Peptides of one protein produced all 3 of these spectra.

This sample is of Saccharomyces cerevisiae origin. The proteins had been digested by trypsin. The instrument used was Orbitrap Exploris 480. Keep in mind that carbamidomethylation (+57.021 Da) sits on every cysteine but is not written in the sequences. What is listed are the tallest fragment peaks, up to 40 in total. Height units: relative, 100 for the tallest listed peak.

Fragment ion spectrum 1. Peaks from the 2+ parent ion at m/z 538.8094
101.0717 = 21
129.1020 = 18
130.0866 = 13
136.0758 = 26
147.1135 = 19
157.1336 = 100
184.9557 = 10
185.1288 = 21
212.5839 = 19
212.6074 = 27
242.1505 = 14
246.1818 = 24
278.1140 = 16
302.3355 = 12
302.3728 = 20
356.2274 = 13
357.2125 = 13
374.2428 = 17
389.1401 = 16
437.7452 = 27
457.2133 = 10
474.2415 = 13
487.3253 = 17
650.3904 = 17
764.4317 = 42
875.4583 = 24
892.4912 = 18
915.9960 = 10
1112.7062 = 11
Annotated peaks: a2 157.1336, y6 764.4317, immonium Y 136.0758, y7-NH3 875.4583, y2 246.1818, immonium Q 101.0717, b2 185.1288, y1 147.1135, y7 892.4912, y1-H2O 129.1020, y3 374.2428, y4 487.3253, y5 650.3904, internal NY 278.1140, internal LQ 242.1505, y3-H2O 356.2274, y3-NH3 357.2125, y1-NH3 130.0866
Ranked matches:
1. ALQNYLQVK: very high

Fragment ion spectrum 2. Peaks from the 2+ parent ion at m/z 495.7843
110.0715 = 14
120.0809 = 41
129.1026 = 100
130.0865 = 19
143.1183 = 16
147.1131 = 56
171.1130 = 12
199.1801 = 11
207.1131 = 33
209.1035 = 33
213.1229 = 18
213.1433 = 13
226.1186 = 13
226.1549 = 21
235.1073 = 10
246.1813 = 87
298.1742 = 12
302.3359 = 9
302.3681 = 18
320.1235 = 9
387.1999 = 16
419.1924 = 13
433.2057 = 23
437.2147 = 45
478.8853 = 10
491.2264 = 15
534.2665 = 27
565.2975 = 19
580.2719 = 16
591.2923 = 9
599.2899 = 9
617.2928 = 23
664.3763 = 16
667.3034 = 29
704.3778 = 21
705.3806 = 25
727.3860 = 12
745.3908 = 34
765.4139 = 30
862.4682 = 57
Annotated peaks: y1-H2O 129.1026, y2 246.1813, y8 862.4682, y1 147.1131, immonium F 120.0809, b7 745.3908, y7 765.4139, internal PTVFGD 617.2928, b2 226.1549, y5 565.2975, y1-NH3 130.0865, internal VFGD 419.1924, internal PTV 298.1742, internal FGD 320.1235
Ranked matches:
1. KPTVFGDVK: very high

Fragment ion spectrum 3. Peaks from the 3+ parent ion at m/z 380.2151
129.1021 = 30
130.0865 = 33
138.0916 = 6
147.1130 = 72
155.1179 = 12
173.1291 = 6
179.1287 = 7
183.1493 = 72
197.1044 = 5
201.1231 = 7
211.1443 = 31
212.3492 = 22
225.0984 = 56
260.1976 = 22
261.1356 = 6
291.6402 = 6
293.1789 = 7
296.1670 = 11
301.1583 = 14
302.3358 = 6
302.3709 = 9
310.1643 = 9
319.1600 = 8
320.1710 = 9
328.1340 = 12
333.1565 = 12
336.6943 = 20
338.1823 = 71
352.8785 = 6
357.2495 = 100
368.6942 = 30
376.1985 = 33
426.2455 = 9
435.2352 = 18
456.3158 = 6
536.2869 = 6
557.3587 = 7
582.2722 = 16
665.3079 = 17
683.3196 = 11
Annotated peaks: y3 357.2495, y1 147.1130, internal LP-CO 183.1493, b3 338.1823, b2 225.0984, y1-NH3 130.0865, internal LP 211.1443, y1-H2O 129.1021, y2 260.1976, b4 435.2352, b6-H2O 665.3079, b5 582.2722, b6-H2O^2+ 333.1565, b6 683.3196, b3-H2O 320.1710, y3^2+ 179.1287, internal TV 201.1231, b5^2+ 291.6402, internal TV-CO 173.1291, y4 456.3158, a2 197.1044
Ranked matches:
1. SHLPM(ox)TVPIK: very high

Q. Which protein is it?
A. Potassium-activated aldehyde dehydrogenase, mitochondrial (ALD4, P46367).

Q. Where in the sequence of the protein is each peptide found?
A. SHLPMTVPIK (25-34), KPTVFGDVK (404-412), ALQNYLQVK (503-511).

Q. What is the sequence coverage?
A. The peptides include 28 of the 519 residues of the protein (5%).